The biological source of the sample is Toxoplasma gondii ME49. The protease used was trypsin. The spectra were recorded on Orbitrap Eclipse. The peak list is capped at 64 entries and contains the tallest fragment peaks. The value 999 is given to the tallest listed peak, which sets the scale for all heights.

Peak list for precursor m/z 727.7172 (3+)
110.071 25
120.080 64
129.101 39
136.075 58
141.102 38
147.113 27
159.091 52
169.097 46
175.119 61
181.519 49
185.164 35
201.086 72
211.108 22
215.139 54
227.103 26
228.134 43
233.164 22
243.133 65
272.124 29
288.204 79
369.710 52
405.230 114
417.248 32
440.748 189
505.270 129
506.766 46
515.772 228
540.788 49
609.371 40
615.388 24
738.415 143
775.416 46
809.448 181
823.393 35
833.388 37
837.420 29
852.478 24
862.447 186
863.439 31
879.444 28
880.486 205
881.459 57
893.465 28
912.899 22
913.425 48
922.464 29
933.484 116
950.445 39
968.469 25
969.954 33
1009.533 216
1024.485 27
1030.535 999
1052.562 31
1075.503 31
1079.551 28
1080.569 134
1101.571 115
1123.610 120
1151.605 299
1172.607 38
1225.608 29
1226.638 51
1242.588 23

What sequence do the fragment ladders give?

Precursor: m/z 727.7172; charge: 3+; neutral mass: 2180.130 Da.

We read the y series from the C-terminus, starting from water plus a proton (19.018):
y1 175.119: +156.101 = R
y2 288.204: +113.085 = L/I
y3 417.248: +129.044 = E
y5 615.388: +198.140 = perhaps V + V
y6 775.416: +160.028 = C(+57.02)
y7 862.447: +87.031 = S
y8 933.484: +71.037 = A
y9 1030.535: +97.051 = P
y10 1101.571: +71.036 = A
y11 1172.607: +71.036 = A
Interval from the last y ion to the full peptide (MH+): 1008.53 = an unassigned stretch

b series (read from the N-terminus; start 1.007, a proton):
b? 609.371: +608.364 = an unassigned stretch
b? 738.415: +129.044 = E
b? 809.448: +71.033 = A
b? 880.486: +71.038 = A
b? 1009.533: +129.047 = E
b? 1080.569: +71.036 = A
b? 1151.605: +71.036 = A

That gives <gap 608.364>EAAEAAPASC(+57.02)<gap 198.140>ELR; these steps do not settle the rest. I and L are not distinguished.

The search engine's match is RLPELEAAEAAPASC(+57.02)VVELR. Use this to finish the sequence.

608.364: RLPEL, 608.365 by calculation
198.140: VV, 198.137 by calculation
Its calculated mass is 2180.126 Da, and the precursor gives 2180.130.

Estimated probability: 99%
What each peak is: AP-CO internal at 141.102, AP internal at 169.097, y(1) at 175.119, EA internal at 201.086, EL-CO internal at 215.139, PE internal at 227.103, EL internal at 243.133, EAA internal at 272.124, y(2) at 288.204, b(6)^2 at 369.710, b(7)^2 at 405.230, y(3) at 417.248, b(8)^2 at 440.748, b(9)^2 at 505.270, y(9)-H2O^2 at 506.766, y(9)^2 at 515.772, b(10)^2 at 540.788, b(5) at 609.371, y(5) at 615.388, b(6) at 738.415, y(6) at 775.416, b(7) at 809.448, y(7) at 862.447, b(8) at 880.486, y(8) at 933.484, b(9) at 1009.533, y(9) at 1030.535, b(10) at 1080.569, y(10) at 1101.571, a(11) at 1123.610, b(11) at 1151.605, y(11) at 1172.607